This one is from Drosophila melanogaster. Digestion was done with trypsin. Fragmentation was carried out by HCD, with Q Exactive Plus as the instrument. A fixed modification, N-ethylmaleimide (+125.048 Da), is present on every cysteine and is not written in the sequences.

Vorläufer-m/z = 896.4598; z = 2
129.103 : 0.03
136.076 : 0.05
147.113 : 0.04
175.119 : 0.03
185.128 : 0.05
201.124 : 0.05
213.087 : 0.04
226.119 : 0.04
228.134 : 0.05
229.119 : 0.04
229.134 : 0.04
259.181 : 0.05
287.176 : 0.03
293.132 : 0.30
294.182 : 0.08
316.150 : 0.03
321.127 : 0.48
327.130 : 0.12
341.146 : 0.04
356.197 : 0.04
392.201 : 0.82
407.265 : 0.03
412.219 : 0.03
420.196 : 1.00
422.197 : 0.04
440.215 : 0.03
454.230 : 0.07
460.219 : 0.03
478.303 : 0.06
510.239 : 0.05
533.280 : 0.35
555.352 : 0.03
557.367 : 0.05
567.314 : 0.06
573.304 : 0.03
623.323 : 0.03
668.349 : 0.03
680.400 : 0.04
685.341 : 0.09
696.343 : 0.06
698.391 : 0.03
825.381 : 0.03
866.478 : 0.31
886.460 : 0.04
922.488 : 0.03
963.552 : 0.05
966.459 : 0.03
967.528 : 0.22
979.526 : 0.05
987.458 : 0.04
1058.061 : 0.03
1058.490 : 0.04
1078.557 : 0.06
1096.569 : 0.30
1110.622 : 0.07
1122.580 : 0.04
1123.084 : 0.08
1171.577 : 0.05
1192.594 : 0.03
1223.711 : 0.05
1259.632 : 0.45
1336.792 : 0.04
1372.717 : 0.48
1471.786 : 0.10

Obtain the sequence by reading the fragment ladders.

The uncharged mass of the precursor at m/z 896.4598 (2+) is 1790.905 Da.

y ladder, read from the C-terminal end, beginning with water plus a proton (19.018):
y1 147.113: +128.095 = K
y2 294.182: +147.069 = F
y3 407.265: +113.083 = L/I
y4 478.303: +71.038 = A
y6 698.391: +220.088 = a gap that could be G + Y
y8 866.478: +168.087 = a gap that could be A + P
y9 967.528: +101.050 = T
y10 1096.569: +129.041 = E
y11 1259.632: +163.063 = Y
y12 1372.717: +113.085 = L/I
y13 1471.786: +99.069 = V
What is left from the last y ion to MH+: 320.13 = a gap (residues unknown)

With a proton (1.007) as the starting point, the b ladder from the N-terminus reads:
b 321.127: +320.120 = a gap (residues unknown)
b 420.196: +99.069 = V
b 533.280: +113.084 = L/I
b 696.343: +163.063 = Y
b 825.381: +129.038 = E

That gives [gap 320.120]VLYET[gap 168.087][gap 220.088]ALFK; these steps do not settle the rest. L = Leu or Ile.

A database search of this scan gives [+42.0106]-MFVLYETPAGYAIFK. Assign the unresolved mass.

Gap 320.120 -> [+42.0106]-MF (320.119)
Gap 168.087 -> PA (168.090)
Gap 220.088 -> GY (220.085)
Total: 1790.895 Da calculated, 1790.905 Da from the precursor.

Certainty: very strong
Labelled peaks:
ion	m/z
b3	420.196
a3	392.201
y12	1372.717
b2	321.127
y11	1259.632
b4	533.280
y8	866.478
a2	293.132
y10	1096.569
y9	967.528
y13	1471.786
y2	294.182
b5	696.343
y4	478.303
y10-H2O	1078.557
Y immonium	136.076
int. AI	185.128
y1	147.113
int. PAG	226.119
int. PAGYAI	573.304
b6	825.381
y1-H2O	129.103
y6	698.391
a5	668.349
y3	407.265
int. PAGYA	460.219